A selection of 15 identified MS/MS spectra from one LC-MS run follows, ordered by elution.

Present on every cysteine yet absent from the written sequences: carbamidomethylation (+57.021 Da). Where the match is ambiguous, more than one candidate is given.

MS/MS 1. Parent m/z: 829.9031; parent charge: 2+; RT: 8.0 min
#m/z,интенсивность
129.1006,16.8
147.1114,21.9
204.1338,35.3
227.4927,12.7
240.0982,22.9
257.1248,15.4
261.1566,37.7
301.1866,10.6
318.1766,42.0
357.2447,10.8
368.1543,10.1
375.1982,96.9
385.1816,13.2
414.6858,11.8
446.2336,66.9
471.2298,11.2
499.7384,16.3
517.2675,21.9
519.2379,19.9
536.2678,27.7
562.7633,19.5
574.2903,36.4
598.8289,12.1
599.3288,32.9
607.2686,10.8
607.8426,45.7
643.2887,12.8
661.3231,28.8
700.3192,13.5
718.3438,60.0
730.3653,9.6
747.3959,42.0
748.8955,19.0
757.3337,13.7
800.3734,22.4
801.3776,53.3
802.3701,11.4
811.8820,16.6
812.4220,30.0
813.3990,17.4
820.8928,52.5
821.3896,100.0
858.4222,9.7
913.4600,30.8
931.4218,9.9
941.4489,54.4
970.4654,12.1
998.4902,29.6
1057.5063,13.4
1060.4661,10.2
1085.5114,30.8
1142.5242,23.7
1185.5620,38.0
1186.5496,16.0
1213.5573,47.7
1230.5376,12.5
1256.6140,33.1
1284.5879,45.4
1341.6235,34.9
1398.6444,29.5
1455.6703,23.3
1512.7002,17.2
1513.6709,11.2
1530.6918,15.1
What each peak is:
- 147.1114: y1
- 204.1338: y2
- 261.1566: y3
- 318.1766: y4
- 375.1982: y5
- 446.2336: y6
- 517.2675: y7
- 574.2903: y8
- 661.3231: y9
- 718.3438: y10
- 643.2887: b9
- 700.3192: b10
- 757.3337: b11
- 414.6858: b12 2+
- 941.4489: b13
- 471.2298: b13 2+
- 998.4902: b14
- 499.7384: b14 2+
- 1085.5114: b15
- 1142.5242: b16
- 1213.5573: b17
- 1284.5879: b18
- 1341.6235: b19
- 1398.6444: b20
- 1455.6703: b21
- 1512.7002: b22
- 129.1006: y1-H2O
- 1256.6140: y18-H2O
- 562.7633: b16-H2O 2+
- 913.4600: a13
- 1057.5063: a15
- 1185.5620: a17
- 820.8928: p-H2O 2+
- 821.3896: p-NH3 2+
- 257.1248: internal-GAAG
Proposed peptide: RGGGGGGGSGGALGSGAAGGGGK (very high, 99%)

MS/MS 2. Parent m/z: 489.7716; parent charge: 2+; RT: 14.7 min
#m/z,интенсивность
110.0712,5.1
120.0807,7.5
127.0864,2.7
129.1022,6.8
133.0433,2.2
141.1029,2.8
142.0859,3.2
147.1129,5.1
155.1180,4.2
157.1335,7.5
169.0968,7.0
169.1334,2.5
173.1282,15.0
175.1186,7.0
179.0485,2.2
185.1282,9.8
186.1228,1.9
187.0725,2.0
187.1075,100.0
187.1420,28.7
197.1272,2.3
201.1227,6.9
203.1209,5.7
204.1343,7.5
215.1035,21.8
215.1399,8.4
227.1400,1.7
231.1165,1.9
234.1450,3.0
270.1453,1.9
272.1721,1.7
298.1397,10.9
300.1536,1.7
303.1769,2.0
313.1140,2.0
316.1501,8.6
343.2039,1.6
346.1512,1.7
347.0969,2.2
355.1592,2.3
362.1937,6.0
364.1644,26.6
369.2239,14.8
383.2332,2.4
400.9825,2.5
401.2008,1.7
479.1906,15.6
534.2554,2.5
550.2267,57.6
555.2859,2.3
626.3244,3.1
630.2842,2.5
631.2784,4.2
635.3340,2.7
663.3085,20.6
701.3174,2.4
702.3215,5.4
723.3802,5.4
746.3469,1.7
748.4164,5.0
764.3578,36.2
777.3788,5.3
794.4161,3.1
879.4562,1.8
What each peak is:
- 175.1186: y1
- 272.1721: y2
- 369.2239: y3
- 555.2859: y5
- 626.3244: y6
- 723.3802: y7
- 362.1937: y7 2+
- 794.4161: y8
- 185.1282: b2
- 777.3788: y8-NH3
- 157.1335: a2
Proposed peptide: ALAPAADPPR (high, 90%)

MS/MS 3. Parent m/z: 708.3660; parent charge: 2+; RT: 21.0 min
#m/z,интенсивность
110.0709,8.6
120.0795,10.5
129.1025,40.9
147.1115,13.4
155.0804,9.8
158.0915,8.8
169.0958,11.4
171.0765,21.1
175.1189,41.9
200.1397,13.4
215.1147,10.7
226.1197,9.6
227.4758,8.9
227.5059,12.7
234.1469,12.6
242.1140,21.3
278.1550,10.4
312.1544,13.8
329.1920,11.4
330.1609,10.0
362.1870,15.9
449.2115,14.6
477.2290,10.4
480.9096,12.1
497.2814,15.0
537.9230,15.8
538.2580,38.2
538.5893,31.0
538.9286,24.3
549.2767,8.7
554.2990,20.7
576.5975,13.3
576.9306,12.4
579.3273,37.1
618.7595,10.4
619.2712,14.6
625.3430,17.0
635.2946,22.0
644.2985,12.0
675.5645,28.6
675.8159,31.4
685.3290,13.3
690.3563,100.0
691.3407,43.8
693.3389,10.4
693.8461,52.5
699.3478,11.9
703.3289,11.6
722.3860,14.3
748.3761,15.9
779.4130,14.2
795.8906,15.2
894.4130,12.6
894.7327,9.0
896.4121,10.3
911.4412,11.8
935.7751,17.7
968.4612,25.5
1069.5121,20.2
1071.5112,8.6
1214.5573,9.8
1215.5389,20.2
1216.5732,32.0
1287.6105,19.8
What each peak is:
- 147.1115: y1
- 234.1469: y2
- 477.2290: y4
- 635.2946: y6
- 748.3761: y7
- 911.4412: y8
- 968.4612: y9
- 1069.5121: y10
- 1216.5732: y11
- 1287.6105: y12
- 200.1397: b2
- 129.1025: y1-H2O
- 894.4130: y8-NH3
- 329.1920: b3-H2O
- 699.3478: p-H2O 2+
- 120.0795: imm F
Proposed peptide: KAFTGYLGTDQSK (very high, 99%)

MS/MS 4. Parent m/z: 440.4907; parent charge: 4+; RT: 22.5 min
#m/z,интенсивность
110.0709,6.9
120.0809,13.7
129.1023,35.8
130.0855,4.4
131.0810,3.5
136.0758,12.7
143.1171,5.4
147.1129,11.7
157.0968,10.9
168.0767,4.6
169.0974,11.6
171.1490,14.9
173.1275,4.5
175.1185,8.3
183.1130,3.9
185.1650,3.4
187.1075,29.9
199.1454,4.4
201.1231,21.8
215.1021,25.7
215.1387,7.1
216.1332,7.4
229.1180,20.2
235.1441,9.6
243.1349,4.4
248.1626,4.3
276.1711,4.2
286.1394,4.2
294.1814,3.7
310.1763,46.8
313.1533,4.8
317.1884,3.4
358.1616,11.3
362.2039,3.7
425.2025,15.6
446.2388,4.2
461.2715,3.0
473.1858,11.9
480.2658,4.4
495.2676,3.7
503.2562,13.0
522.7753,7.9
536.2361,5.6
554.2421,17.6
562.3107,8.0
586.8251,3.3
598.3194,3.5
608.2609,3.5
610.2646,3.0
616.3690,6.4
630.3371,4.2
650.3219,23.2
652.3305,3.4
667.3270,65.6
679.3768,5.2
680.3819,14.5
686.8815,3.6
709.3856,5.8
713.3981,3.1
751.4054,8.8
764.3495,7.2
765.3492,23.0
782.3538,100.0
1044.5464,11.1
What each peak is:
- 147.1129: y1
- 248.1626: y2
- 362.2039: y3
- 461.2715: y4
- 562.3107: y5
- 709.3856: y6
- 1044.5464: y9
- 522.7753: y9 2+
- 586.8251: y10 2+
- 630.3371: y11 2+
- 686.8815: y12 2+
- 751.4054: y13 2+
- 129.1023: y1-H2O
- 130.0855: y1-NH3
- 131.0810: a2
- 110.0709: imm H
- 120.0809: imm F
Proposed peptide: TGVELSKPTHFTVNTK (high, 85%)

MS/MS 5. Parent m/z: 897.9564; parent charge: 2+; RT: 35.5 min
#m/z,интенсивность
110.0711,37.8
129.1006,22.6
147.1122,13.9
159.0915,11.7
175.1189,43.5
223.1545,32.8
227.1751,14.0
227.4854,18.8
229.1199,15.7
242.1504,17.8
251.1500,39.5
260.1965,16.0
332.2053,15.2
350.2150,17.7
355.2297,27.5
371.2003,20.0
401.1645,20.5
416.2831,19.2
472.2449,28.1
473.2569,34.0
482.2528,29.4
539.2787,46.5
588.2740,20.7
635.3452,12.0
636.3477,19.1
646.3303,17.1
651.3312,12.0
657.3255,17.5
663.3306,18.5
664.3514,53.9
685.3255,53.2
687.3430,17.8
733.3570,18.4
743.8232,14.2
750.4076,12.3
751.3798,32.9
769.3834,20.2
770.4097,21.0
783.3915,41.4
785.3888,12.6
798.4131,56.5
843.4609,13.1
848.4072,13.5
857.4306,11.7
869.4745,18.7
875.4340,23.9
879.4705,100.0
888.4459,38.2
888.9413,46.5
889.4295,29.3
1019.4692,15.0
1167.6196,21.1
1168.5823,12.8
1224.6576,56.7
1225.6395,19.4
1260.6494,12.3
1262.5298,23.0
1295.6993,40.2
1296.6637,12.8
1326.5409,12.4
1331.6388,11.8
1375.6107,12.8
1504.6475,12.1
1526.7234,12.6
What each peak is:
- 147.1122: y1
- 843.4609: y8
- 1167.6196: y11
- 1224.6576: y12
- 1295.6993: y13
- 401.1645: b4
- 129.1006: y1-H2O
Proposed peptide: GDLDVAGPNLEGDLKGPK (high, 90%)

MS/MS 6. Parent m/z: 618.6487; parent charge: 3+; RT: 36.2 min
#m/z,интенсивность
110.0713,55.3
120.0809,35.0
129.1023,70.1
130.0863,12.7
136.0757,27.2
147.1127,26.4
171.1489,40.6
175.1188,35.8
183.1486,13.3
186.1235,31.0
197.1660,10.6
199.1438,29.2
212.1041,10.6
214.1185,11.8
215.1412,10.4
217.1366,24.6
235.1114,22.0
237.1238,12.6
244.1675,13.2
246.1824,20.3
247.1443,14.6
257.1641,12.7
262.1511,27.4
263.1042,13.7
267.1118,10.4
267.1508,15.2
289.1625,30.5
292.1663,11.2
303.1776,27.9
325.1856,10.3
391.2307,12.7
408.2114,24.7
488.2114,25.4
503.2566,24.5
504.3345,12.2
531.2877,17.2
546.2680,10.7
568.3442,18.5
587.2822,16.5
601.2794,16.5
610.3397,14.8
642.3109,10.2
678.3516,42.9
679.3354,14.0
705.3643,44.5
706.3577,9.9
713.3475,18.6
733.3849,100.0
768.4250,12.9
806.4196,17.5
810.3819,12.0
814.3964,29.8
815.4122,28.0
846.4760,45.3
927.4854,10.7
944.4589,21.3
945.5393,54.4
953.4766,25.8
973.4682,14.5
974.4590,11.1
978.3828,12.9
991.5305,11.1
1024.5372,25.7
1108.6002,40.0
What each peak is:
- 175.1188: y1
- 642.3109: y5
- 713.3475: y6
- 814.3964: y7
- 927.4854: y8
- 1024.5372: y9
- 199.1438: b2
- 171.1489: a2
- 110.0713: imm H
Proposed peptide: VVMITGDNPLTACHVAR (high, 90%)
Likely interfering peptide: KYVLPNFEVK (2+, m/z 618.85): y1 147.1127, y2 246.1824, b2 292.1663, b3 391.2307, y6 733.3849, y7 846.4760, y8 945.5393, y9 1108.6002

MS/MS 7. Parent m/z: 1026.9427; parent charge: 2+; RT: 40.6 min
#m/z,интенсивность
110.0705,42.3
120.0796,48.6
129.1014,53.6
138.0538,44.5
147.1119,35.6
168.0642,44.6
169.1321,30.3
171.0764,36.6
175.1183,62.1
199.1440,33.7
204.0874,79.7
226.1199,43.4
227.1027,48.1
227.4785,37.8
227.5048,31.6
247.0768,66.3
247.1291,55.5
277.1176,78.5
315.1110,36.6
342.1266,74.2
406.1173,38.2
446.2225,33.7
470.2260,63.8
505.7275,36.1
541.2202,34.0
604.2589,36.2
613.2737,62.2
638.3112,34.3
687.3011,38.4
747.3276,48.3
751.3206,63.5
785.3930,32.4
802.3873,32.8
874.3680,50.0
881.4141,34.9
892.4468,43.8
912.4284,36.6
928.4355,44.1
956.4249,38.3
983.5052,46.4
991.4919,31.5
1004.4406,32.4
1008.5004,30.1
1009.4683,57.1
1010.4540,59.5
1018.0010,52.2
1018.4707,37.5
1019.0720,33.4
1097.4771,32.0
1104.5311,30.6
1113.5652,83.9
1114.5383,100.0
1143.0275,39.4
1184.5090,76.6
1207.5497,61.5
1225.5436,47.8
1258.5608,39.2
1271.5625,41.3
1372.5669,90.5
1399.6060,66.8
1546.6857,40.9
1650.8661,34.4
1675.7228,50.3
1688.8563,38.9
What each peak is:
- 247.1291: y2
- 1184.5090: b12
- 1271.5625: b13
- 1399.6060: b14
- 1546.6857: b15
- 1675.7228: b16
- 120.0796: imm F
Proposed peptide: SSPEDKPAGGEESQFEMDI (high, 90%)

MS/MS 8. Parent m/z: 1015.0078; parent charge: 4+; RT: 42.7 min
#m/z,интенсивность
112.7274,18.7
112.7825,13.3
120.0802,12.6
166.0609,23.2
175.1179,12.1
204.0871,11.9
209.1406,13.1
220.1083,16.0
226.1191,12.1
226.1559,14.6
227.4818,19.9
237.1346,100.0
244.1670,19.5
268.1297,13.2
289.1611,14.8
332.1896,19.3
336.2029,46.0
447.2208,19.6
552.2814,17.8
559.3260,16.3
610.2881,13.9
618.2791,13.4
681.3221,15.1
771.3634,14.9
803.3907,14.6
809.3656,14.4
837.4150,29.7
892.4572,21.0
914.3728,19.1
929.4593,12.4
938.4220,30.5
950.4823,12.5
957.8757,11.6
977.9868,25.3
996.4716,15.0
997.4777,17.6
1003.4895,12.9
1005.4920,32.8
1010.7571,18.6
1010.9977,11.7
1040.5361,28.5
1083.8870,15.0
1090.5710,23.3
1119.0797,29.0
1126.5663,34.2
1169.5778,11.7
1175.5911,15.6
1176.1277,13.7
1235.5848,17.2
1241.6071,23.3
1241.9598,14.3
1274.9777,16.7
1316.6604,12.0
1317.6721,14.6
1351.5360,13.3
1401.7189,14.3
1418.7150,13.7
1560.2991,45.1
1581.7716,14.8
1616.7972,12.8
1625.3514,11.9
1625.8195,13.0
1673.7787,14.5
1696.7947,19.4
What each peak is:
- 559.3260: y5
- 803.3907: y7
- 1673.7787: y16
- 837.4150: y16 2+
- 929.4593: y18 2+
- 977.9868: y19 2+
- 1090.5710: y21 2+
- 1119.0797: y22 2+
- 1560.2991: y30 2+
- 1040.5361: y30 3+
- 237.1346: b2
- 336.2029: b3
- 552.2814: b5
- 681.3221: b6
- 809.3656: b8
- 938.4220: b9
- 618.2791: b12 2+
- 209.1406: a2
- 1010.7571: p-NH3 4+
- 226.1191: internal-PAG
- 226.1559: internal-PK
Proposed peptide: VHVSEEGAEPEAMLEVLGPKPALPAGTEDTAKEDAANRK (high, 90%)

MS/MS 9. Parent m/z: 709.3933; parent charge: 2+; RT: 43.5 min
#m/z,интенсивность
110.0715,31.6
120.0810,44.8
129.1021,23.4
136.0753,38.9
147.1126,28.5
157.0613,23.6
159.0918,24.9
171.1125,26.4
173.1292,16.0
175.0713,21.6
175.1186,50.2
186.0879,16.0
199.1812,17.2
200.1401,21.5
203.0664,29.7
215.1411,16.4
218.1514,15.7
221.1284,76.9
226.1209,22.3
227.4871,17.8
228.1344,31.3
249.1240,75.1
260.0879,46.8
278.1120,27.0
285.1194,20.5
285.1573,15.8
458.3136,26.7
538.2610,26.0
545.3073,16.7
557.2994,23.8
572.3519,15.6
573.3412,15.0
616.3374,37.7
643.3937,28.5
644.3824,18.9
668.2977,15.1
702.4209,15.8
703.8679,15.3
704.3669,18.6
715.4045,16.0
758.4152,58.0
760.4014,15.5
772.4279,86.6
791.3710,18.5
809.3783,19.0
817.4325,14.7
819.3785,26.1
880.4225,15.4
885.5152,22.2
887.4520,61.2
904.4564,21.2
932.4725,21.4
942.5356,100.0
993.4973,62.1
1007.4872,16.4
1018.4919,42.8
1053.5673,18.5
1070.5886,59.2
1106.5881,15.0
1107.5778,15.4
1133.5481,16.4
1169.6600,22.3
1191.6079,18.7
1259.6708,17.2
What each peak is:
- 175.1186: y1
- 545.3073: y5
- 616.3374: y6
- 715.4045: y7
- 772.4279: y8
- 885.5152: y9
- 942.5356: y10
- 1070.5886: y11
- 1169.6600: y12
- 249.1240: b2
- 1053.5673: y11-NH3
- 221.1284: a2
- 228.1344: internal-GLG
- 285.1573: internal-VQG
- 120.0810: imm F
Proposed peptide: TFVQGLGVAGDVVR (very high, 99%)

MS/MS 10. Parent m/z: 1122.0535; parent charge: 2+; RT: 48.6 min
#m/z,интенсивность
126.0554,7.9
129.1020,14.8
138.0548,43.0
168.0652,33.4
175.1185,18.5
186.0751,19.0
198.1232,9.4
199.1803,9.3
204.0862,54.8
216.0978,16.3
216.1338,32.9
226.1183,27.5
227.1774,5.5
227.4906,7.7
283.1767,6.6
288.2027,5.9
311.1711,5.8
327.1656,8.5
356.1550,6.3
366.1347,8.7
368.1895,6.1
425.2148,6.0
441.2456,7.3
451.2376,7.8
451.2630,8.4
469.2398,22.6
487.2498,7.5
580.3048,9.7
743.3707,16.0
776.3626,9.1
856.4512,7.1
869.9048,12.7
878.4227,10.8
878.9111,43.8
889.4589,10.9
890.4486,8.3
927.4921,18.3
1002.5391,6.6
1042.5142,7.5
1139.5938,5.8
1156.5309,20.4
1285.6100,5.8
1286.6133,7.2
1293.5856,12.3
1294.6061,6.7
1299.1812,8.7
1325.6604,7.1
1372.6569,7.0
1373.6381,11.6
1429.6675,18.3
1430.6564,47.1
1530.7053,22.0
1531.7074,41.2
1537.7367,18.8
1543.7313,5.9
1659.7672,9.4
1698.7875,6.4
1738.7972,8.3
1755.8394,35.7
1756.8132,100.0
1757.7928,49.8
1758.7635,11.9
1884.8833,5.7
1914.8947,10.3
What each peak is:
- 175.1185: y1
- 1156.5309: y10
- 1293.5856: y11
- 1430.6564: y12
- 1543.7313: y13
Proposed peptide: SGDTLLLLHHGDFSAEEVFR (high, 90%)
Likely interfering peptide: GGTLGTPQTGSENDALYEYLR (2+, m/z 1121.54): b3 216.0978, y2 288.2027, b6 487.2498, y5 743.3707, y7 927.4921, y10 1285.6100, y12 1429.6675, y13 1530.7053

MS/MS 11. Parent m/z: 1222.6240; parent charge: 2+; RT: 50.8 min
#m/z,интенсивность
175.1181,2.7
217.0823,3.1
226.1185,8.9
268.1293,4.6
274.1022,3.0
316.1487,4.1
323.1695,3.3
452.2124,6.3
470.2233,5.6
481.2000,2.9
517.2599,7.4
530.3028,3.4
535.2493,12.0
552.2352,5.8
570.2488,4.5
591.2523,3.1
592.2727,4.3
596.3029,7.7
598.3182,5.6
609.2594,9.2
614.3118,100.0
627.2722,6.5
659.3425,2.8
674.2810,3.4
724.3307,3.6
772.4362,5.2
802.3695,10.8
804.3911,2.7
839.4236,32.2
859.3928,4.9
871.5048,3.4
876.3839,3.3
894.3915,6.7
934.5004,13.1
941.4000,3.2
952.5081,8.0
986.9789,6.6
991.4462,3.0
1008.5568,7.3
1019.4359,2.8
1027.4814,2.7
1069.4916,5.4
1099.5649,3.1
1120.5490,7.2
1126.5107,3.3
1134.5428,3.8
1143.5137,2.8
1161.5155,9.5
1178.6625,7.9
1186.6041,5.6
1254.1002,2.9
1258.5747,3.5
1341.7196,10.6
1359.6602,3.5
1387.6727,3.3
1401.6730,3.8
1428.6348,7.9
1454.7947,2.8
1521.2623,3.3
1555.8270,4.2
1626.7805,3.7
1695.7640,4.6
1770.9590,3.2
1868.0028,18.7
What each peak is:
- 175.1181: y1
- 530.3028: y5
- 659.3425: y6
- 772.4362: y7
- 871.5048: y8
- 1008.5568: y9
- 1178.6625: y11
- 1341.7196: y12
- 1454.7947: y13
- 1770.9590: y17
- 1868.0028: y18
- 934.5004: y18 2+
- 217.0823: b2
- 316.1487: b3
- 674.2810: b6
Proposed peptide: TDVCTPGGTTIYGLHVLEQGGLR (high, 90%)

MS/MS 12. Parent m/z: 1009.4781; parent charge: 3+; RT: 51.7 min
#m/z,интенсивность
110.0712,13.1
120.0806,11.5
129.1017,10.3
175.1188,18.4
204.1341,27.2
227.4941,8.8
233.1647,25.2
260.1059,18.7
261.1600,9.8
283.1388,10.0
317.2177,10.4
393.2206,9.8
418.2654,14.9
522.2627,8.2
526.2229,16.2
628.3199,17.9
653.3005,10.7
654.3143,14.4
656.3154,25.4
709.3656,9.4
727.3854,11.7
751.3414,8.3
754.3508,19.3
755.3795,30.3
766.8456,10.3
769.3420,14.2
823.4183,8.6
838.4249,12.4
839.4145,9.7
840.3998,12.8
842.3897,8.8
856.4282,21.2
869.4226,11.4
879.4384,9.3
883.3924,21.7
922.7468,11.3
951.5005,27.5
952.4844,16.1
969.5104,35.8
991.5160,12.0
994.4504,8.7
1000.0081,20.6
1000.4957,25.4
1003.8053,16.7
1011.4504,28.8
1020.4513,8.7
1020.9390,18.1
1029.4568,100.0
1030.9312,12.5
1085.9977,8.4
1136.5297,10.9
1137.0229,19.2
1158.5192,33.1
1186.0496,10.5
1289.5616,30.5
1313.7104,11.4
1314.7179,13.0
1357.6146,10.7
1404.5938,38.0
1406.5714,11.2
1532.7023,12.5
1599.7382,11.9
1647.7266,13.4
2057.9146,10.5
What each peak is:
- 175.1188: y1
- 393.2206: y3
- 522.2627: y4
- 653.3005: y5
- 754.3508: y6
- 883.3924: y7
- 1011.4504: y8
- 1158.5192: y9
- 1289.5616: y10
- 1404.5938: y11
- 1532.7023: y12
- 766.8456: y12 2+
- 1647.7266: y13
- 2057.9146: y17
- 1029.4568: y17 2+
- 1085.9977: y18 2+
- 1136.5297: y19 2+
- 1186.0496: y20 2+
- 261.1600: b2
- 656.3154: b6
- 755.3795: b7
- 856.4282: b8
- 969.5104: b9
- 869.4226: b16 2+
- 1137.0229: b20 2+
- 1020.4513: y17-H2O 2+
- 1020.9390: y17-NH3 2+
- 838.4249: b8-H2O
- 839.4145: b8-NH3
- 951.5005: b9-H2O
- 952.4844: b9-NH3
- 233.1647: a2
- 628.3199: a6
- 727.3854: a7
- 1003.8053: p-NH3 3+
- 283.1388: internal-PGQ
- 526.2229: internal-PGQQD
- 654.3143: internal-PGQQDK
- 110.0712: imm H
- 120.0806: imm F
Proposed peptide: FLSNGHVTIPGQQDKDMFQETMEAFR (very high, 99%)

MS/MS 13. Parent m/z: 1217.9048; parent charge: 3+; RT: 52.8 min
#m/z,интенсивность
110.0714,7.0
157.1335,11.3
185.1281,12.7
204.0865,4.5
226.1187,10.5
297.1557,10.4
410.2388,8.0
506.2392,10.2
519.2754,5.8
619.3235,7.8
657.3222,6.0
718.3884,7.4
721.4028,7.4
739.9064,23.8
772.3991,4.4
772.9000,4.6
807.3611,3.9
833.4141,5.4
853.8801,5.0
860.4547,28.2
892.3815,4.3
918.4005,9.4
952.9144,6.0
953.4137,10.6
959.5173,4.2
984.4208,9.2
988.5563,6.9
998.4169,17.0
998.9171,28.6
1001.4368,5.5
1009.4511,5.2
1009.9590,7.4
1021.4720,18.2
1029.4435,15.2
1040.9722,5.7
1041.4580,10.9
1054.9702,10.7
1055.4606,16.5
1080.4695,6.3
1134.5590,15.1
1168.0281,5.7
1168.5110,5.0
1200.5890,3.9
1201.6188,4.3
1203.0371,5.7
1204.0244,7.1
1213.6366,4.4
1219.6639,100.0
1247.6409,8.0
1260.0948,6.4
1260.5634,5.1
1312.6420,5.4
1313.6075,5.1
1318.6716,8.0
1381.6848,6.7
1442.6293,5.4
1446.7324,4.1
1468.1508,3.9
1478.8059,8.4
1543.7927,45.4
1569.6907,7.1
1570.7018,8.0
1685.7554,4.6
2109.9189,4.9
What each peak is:
- 506.2392: y4
- 619.3235: y5
- 718.3884: y6
- 833.4141: y7
- 1021.4720: y9
- 1134.5590: y10
- 1247.6409: y11
- 1318.6716: y12
- 1446.7324: y13
- 1543.7927: y14
- 772.3991: y14 2+
- 185.1281: b2
- 892.3815: b8
- 1029.4435: b9
- 1569.6907: b14
- 853.8801: b15 2+
- 918.4005: b16 2+
- 998.4169: b17 2+
- 1054.9702: b18 2+
- 1203.0371: b21 2+
- 157.1335: a2
- 297.1557: internal-PQA
- 410.2388: internal-IPQA
- 110.0714: imm H
- 772.9000: y14 2+ isotope
- 998.9171: b17 2+ isotope
- 1570.7018: b14 isotope
Proposed peptide: AIVDCGFEHPSEVQHECIPQAILGMDVLCQAK (very high, 99%)

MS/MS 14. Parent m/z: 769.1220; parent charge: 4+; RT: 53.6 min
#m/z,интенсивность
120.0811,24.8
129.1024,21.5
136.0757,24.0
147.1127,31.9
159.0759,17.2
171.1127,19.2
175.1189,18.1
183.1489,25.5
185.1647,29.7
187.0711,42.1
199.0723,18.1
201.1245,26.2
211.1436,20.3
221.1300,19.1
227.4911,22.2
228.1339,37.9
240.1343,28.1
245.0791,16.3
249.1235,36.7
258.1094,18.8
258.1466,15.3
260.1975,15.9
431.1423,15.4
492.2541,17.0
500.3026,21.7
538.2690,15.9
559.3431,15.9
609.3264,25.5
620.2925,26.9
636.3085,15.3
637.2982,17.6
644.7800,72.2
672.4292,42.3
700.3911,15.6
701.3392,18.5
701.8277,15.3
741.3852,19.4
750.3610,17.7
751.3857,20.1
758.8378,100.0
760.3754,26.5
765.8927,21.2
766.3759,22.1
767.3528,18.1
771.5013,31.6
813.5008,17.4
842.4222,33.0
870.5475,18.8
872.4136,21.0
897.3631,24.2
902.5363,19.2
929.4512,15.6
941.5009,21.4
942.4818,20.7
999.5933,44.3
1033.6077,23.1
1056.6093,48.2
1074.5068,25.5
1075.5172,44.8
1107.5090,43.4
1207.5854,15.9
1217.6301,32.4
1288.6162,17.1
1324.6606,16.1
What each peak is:
- 147.1127: y1
- 260.1975: y2
- 559.3431: y5
- 672.4292: y6
- 771.5013: y7
- 902.5363: y8
- 999.5933: y9
- 500.3026: y9 2+
- 1056.6093: y10
- 159.0759: b2
- 636.3085: b6
- 767.3528: b7
- 644.7800: b11 2+
- 701.3392: b12 2+
- 758.8378: b13 2+
- 872.4136: b15 2+
- 129.1024: y1-H2O
- 136.0757: imm Y
Proposed peptide: TGDKPHMQTYEIDLNNCGPMVLDALIK (very high, 99%)

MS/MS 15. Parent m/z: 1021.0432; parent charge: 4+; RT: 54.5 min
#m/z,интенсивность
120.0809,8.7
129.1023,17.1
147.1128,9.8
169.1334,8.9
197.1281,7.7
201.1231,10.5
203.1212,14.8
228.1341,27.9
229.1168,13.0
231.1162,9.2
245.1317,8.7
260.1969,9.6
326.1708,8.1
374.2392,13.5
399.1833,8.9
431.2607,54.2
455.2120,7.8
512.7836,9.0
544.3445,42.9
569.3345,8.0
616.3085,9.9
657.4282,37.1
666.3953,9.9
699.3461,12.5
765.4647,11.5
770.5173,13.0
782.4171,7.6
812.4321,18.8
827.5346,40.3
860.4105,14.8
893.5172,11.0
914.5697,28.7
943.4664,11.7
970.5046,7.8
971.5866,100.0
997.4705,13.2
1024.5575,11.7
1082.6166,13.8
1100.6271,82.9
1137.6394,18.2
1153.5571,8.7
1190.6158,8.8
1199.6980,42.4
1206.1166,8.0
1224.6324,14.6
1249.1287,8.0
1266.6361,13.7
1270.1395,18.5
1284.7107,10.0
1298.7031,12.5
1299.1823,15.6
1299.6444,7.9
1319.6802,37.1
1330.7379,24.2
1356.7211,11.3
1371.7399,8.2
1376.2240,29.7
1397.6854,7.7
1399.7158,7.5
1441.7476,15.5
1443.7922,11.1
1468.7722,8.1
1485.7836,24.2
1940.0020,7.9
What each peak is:
- 147.1128: y1
- 260.1969: y2
- 374.2392: y3
- 431.2607: y4
- 544.3445: y5
- 657.4282: y6
- 770.5173: y7
- 827.5346: y8
- 914.5697: y9
- 971.5866: y10
- 1100.6271: y11
- 1199.6980: y12
- 1330.7379: y13
- 1298.7031: y24 2+
- 228.1341: b2
- 666.3953: b6
- 765.4647: b7
- 893.5172: b8
- 1024.5575: b9
- 512.7836: b9 2+
- 1137.6394: b10
- 569.3345: b10 2+
- 1284.7107: b11
- 1371.7399: b12
- 1485.7836: b13
- 1940.0020: b17
- 970.5046: b17 2+
- 1270.1395: b22 2+
- 1319.6802: b23 2+
- 1376.2240: b24 2+
- 1441.7476: b25 2+
- 129.1023: y1-H2O
- 1082.6166: y11-H2O
- 1468.7722: b13-NH3
- 169.1334: internal-PV-CO
- 197.1281: internal-PV
- 201.1231: internal-LD-CO
- 203.1212: internal-MV-CO
- 229.1168: internal-LD
- 231.1162: internal-MV
- 245.1317: internal-ML
- 326.1708: internal-PLD
- 455.2120: internal-PLDE
- 699.3461: internal-PVKDCV
- 120.0809: imm F
Proposed peptide: VQKPVNVQMLFSNPLDEPVKDCVLMVEGSGLLLGNLK (very high, 99%)

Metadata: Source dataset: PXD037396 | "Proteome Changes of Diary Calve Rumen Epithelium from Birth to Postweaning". The sample was sourced from Bos taurus. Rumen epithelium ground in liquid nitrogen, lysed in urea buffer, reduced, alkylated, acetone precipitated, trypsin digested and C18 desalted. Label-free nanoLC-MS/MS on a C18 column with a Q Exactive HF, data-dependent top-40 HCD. Experimental condition: strain: Holstein; material: rumen epithelium. Protease used: trypsin. Setup: Q Exactive HF, HCD.